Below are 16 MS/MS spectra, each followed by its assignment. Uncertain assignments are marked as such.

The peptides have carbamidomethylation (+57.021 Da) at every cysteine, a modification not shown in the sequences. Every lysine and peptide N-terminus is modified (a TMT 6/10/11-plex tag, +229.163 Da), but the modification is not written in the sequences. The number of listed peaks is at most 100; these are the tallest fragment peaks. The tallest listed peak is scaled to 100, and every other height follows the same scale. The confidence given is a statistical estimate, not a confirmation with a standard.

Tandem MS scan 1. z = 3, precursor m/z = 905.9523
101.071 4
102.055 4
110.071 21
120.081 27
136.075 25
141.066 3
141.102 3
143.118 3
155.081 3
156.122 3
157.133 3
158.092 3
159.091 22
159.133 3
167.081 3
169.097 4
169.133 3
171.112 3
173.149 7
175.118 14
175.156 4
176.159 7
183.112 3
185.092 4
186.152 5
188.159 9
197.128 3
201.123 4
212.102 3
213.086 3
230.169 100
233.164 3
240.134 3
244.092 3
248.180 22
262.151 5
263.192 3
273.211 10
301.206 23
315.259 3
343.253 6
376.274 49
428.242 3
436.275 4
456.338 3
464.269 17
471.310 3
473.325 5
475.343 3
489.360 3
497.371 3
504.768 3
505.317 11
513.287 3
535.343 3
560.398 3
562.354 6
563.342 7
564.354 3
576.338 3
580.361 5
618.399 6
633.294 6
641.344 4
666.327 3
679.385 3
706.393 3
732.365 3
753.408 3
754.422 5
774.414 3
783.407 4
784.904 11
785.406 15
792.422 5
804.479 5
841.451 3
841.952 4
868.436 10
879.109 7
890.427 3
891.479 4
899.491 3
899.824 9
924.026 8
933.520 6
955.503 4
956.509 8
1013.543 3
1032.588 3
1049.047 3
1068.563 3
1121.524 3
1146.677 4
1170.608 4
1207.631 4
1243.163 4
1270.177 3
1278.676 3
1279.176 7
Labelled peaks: nothing assigned
Likeliest peptide: unassigned

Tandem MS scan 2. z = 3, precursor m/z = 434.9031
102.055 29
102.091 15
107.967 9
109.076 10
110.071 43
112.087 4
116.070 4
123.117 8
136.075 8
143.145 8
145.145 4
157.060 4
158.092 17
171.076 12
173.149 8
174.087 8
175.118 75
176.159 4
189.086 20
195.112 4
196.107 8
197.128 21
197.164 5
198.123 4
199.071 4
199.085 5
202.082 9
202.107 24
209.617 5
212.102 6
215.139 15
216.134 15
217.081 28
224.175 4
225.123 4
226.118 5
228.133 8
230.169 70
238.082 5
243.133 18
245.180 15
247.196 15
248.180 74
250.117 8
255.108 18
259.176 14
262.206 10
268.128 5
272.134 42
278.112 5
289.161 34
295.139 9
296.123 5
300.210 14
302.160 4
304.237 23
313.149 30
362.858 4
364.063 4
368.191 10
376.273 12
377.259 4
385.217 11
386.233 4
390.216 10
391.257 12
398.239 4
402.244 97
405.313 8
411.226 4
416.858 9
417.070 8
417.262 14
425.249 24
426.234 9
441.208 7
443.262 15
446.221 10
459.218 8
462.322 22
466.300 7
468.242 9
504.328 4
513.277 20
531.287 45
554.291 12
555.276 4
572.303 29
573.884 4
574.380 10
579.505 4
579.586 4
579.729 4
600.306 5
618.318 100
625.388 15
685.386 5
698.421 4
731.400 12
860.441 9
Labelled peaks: nothing assigned
Likeliest peptide: none found

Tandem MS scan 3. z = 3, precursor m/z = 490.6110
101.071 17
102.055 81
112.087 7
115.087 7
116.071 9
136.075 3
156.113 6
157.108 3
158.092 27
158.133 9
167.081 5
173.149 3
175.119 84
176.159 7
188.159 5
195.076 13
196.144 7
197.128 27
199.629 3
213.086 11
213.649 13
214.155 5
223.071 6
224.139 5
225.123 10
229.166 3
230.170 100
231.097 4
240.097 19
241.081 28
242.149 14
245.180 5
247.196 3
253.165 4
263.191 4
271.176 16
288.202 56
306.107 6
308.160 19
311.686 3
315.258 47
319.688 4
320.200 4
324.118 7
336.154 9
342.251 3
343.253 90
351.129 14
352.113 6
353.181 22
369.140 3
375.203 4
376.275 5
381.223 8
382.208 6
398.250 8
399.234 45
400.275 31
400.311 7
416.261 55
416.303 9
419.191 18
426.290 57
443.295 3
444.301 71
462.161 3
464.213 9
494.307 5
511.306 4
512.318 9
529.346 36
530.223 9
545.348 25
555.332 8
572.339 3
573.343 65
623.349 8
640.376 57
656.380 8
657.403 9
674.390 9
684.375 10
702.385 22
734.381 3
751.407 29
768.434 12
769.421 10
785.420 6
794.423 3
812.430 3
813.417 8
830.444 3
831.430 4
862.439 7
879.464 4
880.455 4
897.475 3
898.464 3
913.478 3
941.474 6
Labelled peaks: nothing assigned
Likeliest peptide: not identified

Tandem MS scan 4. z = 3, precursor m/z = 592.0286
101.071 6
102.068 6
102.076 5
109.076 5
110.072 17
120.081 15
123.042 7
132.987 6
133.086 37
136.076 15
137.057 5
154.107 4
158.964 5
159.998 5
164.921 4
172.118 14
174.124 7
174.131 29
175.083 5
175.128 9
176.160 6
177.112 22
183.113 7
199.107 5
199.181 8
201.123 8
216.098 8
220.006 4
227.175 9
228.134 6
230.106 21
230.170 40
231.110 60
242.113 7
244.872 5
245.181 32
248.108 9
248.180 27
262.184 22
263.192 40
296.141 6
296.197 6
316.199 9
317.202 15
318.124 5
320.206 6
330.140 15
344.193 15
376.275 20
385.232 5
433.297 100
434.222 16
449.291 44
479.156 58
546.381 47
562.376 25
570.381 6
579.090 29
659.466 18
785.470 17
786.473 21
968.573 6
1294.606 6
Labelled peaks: nothing assigned
Likeliest peptide: unassigned

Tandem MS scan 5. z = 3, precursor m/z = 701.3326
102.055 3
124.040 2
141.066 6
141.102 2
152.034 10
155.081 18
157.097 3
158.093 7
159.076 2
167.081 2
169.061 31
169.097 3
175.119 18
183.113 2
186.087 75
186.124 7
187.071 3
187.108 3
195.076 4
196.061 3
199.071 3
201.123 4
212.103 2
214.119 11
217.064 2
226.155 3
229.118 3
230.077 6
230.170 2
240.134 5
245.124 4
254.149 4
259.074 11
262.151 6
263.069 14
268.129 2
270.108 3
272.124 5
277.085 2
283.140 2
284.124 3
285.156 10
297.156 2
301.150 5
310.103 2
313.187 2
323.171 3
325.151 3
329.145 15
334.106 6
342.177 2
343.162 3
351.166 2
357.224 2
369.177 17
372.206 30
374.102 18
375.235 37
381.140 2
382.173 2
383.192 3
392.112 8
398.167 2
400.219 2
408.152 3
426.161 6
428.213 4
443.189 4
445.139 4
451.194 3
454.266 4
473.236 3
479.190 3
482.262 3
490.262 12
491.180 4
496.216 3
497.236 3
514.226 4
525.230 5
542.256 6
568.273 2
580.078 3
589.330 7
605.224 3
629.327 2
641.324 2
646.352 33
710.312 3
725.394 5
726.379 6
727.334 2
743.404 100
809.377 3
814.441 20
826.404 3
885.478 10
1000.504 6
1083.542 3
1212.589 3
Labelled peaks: nothing assigned
Likeliest peptide: no reliable match

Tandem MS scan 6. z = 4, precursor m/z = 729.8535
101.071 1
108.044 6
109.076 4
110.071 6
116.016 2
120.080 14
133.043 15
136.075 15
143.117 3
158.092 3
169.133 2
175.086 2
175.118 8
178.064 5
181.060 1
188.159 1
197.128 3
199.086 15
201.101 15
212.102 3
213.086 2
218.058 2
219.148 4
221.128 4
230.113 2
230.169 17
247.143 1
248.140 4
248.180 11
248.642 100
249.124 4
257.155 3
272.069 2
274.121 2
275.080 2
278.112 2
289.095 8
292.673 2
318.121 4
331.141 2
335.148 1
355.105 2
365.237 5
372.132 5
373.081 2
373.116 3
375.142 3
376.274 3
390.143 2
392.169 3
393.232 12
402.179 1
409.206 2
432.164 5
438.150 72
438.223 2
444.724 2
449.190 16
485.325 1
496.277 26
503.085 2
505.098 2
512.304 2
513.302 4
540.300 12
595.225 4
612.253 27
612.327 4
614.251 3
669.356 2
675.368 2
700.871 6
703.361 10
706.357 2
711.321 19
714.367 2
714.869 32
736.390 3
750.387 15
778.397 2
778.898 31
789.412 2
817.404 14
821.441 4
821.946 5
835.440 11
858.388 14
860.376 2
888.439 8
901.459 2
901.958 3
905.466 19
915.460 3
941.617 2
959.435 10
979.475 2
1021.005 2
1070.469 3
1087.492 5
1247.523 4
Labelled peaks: nothing assigned
Likeliest peptide: unassigned

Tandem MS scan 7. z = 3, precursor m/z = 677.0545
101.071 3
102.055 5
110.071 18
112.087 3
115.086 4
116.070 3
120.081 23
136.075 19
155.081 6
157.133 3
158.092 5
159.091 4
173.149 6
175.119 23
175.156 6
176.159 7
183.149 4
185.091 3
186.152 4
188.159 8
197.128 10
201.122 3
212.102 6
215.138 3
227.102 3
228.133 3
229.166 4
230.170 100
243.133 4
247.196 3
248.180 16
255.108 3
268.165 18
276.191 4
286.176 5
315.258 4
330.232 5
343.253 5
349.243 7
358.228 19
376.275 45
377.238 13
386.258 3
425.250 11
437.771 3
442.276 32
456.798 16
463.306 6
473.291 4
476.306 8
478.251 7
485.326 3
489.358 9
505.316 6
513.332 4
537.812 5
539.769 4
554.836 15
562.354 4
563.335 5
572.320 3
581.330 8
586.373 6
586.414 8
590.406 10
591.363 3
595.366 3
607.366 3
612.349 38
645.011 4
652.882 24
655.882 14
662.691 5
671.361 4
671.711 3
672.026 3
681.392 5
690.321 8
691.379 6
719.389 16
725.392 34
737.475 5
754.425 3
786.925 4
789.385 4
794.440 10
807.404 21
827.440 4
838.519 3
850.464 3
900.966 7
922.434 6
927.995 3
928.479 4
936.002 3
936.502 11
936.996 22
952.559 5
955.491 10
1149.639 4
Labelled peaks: {"175.12": "y1+ +R", "442.28": "y4+ +PGL", "725.39": "y7+ +GPE", "655.88": "y10++ +LKD", "786.93": "y12++ +FD", "358.23": "b1+ +Q", "719.39": "b4+ +VFD", "595.37": "b6++ +LK", "652.88": "b7++ +D", "681.39": "b8++ +G", "794.44": "b10++ +PE", "158.09": "y1-NH3+", "425.25": "y4-NH3+", "330.23": "a1+", "268.17": "int. PGL", "586.37": "int. DLK", "101.07": "imm. Q", "102.06": "imm. E", "112.09": "imm. R-NH3", "120.08": "imm. F", "230.17": "tag ion"}
Likeliest peptide: QVFDLKDGPEPGLR
Estimated confidence: medium
Alternative assignments: n/a

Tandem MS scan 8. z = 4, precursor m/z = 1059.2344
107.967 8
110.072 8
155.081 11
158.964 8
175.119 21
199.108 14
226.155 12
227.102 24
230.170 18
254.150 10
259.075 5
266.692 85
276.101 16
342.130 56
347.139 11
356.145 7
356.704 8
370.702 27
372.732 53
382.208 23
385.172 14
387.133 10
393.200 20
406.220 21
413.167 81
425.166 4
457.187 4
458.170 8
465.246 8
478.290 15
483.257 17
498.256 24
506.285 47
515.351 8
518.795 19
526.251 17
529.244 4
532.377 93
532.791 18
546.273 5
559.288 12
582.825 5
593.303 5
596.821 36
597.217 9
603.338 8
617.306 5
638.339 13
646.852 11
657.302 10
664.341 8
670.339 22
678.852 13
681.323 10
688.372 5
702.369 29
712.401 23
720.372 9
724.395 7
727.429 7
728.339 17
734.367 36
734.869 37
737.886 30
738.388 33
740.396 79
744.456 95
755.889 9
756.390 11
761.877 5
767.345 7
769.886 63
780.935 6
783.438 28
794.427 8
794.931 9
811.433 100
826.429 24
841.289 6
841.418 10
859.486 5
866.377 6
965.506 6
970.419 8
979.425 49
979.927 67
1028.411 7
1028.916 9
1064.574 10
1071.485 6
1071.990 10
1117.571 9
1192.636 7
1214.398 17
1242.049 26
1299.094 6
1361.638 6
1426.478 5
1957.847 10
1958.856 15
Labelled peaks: nothing assigned
Likeliest peptide: unknown

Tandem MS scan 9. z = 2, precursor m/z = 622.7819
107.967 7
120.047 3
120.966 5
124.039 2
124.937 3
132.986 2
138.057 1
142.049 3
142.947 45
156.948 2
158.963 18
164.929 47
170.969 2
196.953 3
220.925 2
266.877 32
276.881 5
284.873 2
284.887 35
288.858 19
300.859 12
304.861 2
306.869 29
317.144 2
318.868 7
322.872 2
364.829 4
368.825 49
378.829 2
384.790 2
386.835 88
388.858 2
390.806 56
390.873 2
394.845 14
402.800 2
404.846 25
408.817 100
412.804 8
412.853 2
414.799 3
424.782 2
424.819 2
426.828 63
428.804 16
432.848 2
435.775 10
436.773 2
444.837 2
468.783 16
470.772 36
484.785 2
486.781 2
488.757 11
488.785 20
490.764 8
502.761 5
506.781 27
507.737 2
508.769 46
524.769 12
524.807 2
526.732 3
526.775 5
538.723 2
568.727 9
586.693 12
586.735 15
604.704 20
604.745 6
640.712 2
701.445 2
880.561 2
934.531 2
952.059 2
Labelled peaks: nothing assigned
Likeliest peptide: none found

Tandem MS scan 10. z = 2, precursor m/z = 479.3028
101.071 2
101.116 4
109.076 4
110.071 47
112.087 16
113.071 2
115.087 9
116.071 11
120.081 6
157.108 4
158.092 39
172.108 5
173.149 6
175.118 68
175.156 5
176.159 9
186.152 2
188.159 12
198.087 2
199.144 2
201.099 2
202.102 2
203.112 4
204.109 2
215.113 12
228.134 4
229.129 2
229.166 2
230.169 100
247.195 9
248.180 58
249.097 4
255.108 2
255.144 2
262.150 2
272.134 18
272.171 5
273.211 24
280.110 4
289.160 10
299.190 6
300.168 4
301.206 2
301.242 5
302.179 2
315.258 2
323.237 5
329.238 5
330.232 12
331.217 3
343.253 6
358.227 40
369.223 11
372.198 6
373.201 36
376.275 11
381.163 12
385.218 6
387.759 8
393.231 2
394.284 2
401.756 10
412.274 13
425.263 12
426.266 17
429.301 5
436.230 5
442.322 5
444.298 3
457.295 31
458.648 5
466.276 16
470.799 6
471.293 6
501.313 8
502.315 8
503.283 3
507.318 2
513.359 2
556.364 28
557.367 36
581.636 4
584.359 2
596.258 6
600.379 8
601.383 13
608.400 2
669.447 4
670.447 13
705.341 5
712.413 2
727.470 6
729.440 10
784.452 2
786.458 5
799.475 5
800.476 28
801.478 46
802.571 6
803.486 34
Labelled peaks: {"175.12": "y1+ +R", "289.16": "y3+ +GG", "501.31": "y5+ +VI", "600.38": "y6+ +V", "358.23": "b1+ +Q", "457.30": "b2+ +V", "556.36": "b3+ +V", "669.45": "b4+ +I", "157.11": "y1-H2O+", "158.09": "y1-NH3+", "215.11": "y2-NH3+", "272.13": "y3-NH3+", "385.22": "y4-NH3+", "330.23": "a1+", "429.30": "a2+", "228.13": "int. IGG", "101.07": "imm. Q", "112.09": "imm. R-NH3", "230.17": "tag ion"}
Likeliest peptide: QVVIGGR
Estimated confidence: low
Alternative assignments: n/a

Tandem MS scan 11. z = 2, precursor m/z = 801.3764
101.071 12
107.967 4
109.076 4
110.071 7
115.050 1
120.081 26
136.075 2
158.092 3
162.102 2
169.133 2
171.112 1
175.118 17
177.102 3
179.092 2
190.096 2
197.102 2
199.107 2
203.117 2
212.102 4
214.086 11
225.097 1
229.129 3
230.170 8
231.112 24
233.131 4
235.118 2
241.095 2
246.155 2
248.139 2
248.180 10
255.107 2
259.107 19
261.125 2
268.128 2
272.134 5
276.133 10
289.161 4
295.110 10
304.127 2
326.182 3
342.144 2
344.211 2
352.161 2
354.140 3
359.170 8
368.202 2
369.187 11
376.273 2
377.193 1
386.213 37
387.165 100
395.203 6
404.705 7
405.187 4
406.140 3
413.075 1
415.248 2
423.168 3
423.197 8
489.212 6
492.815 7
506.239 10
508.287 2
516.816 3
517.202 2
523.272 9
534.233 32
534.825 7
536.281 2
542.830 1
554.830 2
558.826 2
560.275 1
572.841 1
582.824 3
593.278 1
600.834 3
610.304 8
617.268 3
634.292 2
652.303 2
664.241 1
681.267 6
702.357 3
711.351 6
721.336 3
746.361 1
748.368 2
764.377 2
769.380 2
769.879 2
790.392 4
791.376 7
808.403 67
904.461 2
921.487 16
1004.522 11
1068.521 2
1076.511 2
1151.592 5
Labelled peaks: nothing assigned
Likeliest peptide: no peptide assigned

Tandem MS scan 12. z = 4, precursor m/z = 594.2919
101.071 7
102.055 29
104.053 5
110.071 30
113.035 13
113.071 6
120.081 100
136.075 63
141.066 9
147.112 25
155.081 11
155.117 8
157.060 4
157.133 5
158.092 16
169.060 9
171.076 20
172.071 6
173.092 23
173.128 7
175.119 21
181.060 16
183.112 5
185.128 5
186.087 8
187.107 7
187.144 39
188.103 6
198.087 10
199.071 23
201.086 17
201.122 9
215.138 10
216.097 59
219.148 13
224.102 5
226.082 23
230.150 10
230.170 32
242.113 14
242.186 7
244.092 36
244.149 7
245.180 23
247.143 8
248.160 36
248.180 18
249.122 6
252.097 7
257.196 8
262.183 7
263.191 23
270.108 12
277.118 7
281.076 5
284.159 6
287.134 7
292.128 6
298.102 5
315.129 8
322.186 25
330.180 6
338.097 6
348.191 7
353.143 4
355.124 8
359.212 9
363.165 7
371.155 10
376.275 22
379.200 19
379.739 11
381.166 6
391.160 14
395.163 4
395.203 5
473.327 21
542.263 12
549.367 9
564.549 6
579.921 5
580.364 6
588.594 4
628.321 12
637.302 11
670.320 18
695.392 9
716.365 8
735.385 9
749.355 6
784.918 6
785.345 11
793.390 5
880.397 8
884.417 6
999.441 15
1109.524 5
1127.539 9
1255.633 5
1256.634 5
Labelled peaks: nothing assigned
Likeliest peptide: none found

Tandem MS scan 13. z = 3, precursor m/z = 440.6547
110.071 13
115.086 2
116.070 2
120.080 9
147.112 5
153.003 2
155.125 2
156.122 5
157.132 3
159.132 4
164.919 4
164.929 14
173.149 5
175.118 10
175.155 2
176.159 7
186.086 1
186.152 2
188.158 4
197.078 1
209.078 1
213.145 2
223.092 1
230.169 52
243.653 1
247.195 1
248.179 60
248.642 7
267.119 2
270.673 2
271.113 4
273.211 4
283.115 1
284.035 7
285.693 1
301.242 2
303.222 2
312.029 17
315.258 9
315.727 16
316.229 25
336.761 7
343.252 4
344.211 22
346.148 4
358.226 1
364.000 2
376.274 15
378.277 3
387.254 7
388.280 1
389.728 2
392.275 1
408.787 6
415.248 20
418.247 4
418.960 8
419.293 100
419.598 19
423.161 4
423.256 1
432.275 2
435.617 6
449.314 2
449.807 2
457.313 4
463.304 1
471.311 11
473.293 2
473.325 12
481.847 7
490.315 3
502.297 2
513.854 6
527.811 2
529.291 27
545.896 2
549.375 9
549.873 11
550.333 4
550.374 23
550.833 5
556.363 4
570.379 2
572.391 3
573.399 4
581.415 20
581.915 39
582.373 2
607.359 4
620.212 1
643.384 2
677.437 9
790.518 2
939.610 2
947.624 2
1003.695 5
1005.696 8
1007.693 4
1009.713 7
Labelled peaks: nothing assigned
Likeliest peptide: not identified

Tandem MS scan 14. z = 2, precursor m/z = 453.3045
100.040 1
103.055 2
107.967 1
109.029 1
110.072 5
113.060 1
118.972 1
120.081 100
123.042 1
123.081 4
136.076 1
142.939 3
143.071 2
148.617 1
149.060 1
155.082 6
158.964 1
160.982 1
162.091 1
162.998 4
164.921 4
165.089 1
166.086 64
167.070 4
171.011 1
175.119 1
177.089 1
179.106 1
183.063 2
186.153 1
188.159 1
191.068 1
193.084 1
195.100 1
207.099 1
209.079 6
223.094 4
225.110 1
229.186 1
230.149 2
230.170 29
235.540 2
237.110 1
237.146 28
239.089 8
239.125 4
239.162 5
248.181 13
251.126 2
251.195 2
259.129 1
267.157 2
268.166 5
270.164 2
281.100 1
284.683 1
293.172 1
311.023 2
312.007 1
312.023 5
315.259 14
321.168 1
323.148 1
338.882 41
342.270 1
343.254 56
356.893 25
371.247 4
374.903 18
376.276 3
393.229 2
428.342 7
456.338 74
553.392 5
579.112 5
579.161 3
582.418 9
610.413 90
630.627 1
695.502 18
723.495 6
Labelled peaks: nothing assigned
Likeliest peptide: no reliable match

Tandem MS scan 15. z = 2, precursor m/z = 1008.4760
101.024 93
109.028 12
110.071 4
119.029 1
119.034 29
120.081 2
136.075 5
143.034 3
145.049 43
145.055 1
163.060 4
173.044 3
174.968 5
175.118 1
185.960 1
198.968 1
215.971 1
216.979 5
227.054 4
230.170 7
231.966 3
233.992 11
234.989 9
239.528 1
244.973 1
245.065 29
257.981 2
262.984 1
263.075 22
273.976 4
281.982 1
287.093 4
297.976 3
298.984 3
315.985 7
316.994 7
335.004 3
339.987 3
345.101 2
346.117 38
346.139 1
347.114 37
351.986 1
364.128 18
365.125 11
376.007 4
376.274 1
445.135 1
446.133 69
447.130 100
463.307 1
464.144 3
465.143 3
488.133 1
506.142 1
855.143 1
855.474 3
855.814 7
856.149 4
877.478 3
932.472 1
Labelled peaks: nothing assigned
Likeliest peptide: unknown

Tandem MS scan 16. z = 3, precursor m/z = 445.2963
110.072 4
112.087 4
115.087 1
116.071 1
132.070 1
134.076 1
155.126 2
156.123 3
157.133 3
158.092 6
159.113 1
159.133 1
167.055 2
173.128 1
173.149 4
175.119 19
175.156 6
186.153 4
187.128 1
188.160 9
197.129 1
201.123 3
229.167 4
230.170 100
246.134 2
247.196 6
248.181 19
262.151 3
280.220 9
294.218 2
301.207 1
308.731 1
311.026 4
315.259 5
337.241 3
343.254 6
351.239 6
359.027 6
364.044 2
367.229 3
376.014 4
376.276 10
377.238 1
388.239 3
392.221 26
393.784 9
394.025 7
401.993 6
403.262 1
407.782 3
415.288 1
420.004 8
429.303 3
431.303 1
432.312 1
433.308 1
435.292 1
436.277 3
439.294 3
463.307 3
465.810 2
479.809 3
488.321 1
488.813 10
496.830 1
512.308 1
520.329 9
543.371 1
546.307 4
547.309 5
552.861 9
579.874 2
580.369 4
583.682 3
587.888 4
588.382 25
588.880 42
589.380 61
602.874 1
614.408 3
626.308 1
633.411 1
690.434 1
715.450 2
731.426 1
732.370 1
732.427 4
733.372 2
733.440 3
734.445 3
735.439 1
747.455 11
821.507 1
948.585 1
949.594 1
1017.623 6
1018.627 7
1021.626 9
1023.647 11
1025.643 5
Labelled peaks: {"376.28": "y1+ +K", "463.31": "y2+ +S", "520.33": "y3+ +G", "633.41": "y4+ +I", "690.43": "y5+ +G", "747.46": "y6+ +G", "294.22": "b1++ +K", "351.24": "b3++ +GG", "407.78": "b4++ +I", "479.81": "b6++ +GS", "439.29": "parent-H2O+++", "230.17": "tag ion"}
Likeliest peptide: KGGIGSK
Estimated confidence: fairly high
Alternative assignments: n/a
Mass error: -2.0 ppm
Backbone bonds with an ion: 6 of 6

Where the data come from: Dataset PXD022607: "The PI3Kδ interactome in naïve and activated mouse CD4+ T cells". The sample derives from Mus musculus. Sample conditions: material: CD4+ T cell blasts; extract: streptavidin affinity purification; mixed: p110δ-AviTag vs control pull-down, unstimulated vs TCR-stimulated. Proteolysis: trypsin. Tandem mass spectra were obtained on Q Exactive Plus by means of HCD fragmentation.